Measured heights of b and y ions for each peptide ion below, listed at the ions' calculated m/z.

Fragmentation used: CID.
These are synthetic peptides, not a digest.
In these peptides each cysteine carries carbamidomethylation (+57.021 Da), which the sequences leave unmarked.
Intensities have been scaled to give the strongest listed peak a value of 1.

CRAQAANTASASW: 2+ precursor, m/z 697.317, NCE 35
205.0972  0.06 y1
292.1292  0.48 y2
317.1390  0.07 b2
363.1663  0.06 y3
386.6796  0.01 b7^2
388.1761  0.02 b3
437.2034  0.03 b8^2
450.1983  0.18 y4
472.7220  0.05 b9^2
516.2347  0.27 b4
516.2380  0.27 b10^2
521.2354  0.17 y5
551.7565  0.18 b11^2
587.2719  0.38 b5
595.2726  1.00 b12^2
617.3022  0.02 y12^2
622.2831  0.20 y6
658.3090  0.30 b6
736.3260  0.15 y7
772.3519  0.22 b7
807.3632  0.14 y8
873.3995  0.29 b8
878.4003  0.14 y9
944.4366  0.69 b9
1006.4589  0.03 y10
1031.4688  0.29 b10
1077.4960  0.07 y11
1102.5059  0.83 b11
1189.5378  0.15 b12
1233.5970  0.01 y12

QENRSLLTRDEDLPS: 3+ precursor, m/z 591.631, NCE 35
203.1026  0.06 y2
258.1085  0.01 b2
308.1459  0.01 b5^2
316.1867  0.01 y3
364.6879  0.01 b6^2
372.1514  0.01 b3
416.1958  0.01 y7^2
421.2299  0.01 b7^2
431.2137  0.01 y4
471.7538  0.01 b8^2
523.2617  0.01 y9^2
528.2525  0.01 b4
549.8044  0.01 b9^2
560.2562  0.01 y5
579.8037  0.04 y10^2
607.3178  0.01 b10^2
615.2845  0.01 b5
623.3197  0.01 y11^2
671.8391  0.01 b11^2
675.2832  0.01 y6
701.3702  0.01 y12^2
728.3686  0.01 b6
729.3526  0.04 b12^2
758.3917  0.01 y13^2
785.8947  1.00 b13^2
831.3843  0.01 y7
834.4210  0.01 b14^2
841.4526  0.01 b7
932.4319  0.01 y8
942.5003  0.01 b8
1045.5160  0.01 y9
1098.6014  0.01 b9

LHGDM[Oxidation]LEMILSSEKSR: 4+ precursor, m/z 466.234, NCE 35
175.1190  0.02 y1
195.6266  0.01 y3^2
212.1030  0.02 b4^2
231.7890  0.01 y6^3
251.1503  0.02 b2
260.1479  0.02 y4^2
262.1510  0.01 y2
285.6207  0.04 b5^2
303.6639  0.02 y5^2
307.1784  0.04 y8^3
308.1717  0.01 b3
342.1627  0.14 b6^2
347.1799  0.12 y6^2
350.8586  0.15 y9^3
390.2459  0.02 y3
393.8728  0.07 y10^3
403.7220  0.38 y7^2
406.6840  0.43 b7^2
423.1987  0.05 b4
431.5675  0.09 y11^3
460.2640  0.68 y8^2
472.2042  0.03 b8^2
480.5793  0.01 y12^3
518.9216  0.02 y13^3
519.2885  0.02 y4
525.7842  1.00 y9^2
528.7463  0.12 b9^2
563.2725  0.03 b15^3
570.2341  0.15 b5
583.6151  0.07 y15^3
585.2883  0.18 b10^2
590.3055  0.55 y10^2
606.3206  0.12 y5
628.8043  0.04 b11^2
646.8476  0.10 y11^2
672.3203  0.02 b12^2
683.3181  0.11 b6
693.3526  0.01 y6
720.3653  0.01 y12^2
736.8416  0.01 b13^2
806.3895  0.01 y14^2
806.4366  0.01 y7
812.3607  0.07 b7
844.4052  0.01 b15^2
919.5208  0.01 y8
943.4012  0.03 b8
1056.4852  0.01 b9

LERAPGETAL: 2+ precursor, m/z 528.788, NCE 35
203.1390  0.06 y2
243.1339  0.03 b2
284.1661  0.03 b5^2
304.1867  0.05 y3
312.6768  0.01 b6^2
377.1981  0.03 b7^2
399.2350  0.04 b3
407.7245  0.01 y8^2
427.7220  0.17 b8^2
433.2293  0.01 y4
463.2405  1.00 b9^2
470.2722  0.17 b4
472.2458  0.08 y9^2
490.2508  0.01 y5
567.3250  0.01 b5
587.3035  0.13 y6
624.3464  0.03 b6
658.3406  0.02 y7
753.3890  0.15 b7
814.4418  0.05 y8
854.4366  0.15 b8
925.4738  0.08 b9
943.4843  0.01 y9

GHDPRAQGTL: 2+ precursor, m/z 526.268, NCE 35
195.0876  0.22 b2
233.1496  0.01 y2
282.1379  0.01 b5^2
290.1711  0.01 y3
310.1146  0.37 b3
317.6564  0.01 b6^2
323.1876  0.01 y6^2
371.7140  0.01 y7^2
381.6857  0.06 b7^2
407.1674  0.01 b4
410.1964  0.03 b8^2
418.2296  0.01 y4
429.2274  0.01 y8^2
460.7203  0.28 b9^2
489.2667  0.02 y5
497.7569  0.05 y9^2
563.2685  0.02 b5
634.3056  0.02 b6
645.3679  0.01 y6
742.4206  1.00 y7
762.3641  0.04 b7
819.3856  0.02 b8
857.4476  0.32 y8
920.4333  0.01 b9

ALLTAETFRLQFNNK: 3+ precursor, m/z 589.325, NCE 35
185.1284  0.04 b2
188.1030  0.01 y3^2
261.1557  0.01 y2
298.2125  0.03 b3
325.6665  0.01 y5^2
375.1987  0.01 y3
382.2085  0.01 y6^2
399.2602  0.03 b4
460.2591  0.02 y7^2
470.2973  0.02 b5
502.2822  0.02 b9^2
522.2671  0.16 y4
533.7933  0.03 y8^2
558.8242  0.01 b10^2
584.3171  0.01 y9^2
599.3399  0.01 b6
622.8535  0.01 b11^2
648.8384  0.13 y10^2
650.3256  0.01 y5
684.3569  0.19 y11^2
696.3877  0.01 b12^2
700.3876  0.01 b7
734.8808  0.52 y12^2
753.4092  0.01 b13^2
763.4097  0.01 y6
791.4229  1.00 y13^2
810.4307  0.01 b14^2
847.4560  0.01 b8
847.9648  0.01 y14^2
919.5108  0.01 y7
1003.5571  0.01 b9
1066.5792  0.01 y8
1116.6411  0.01 b10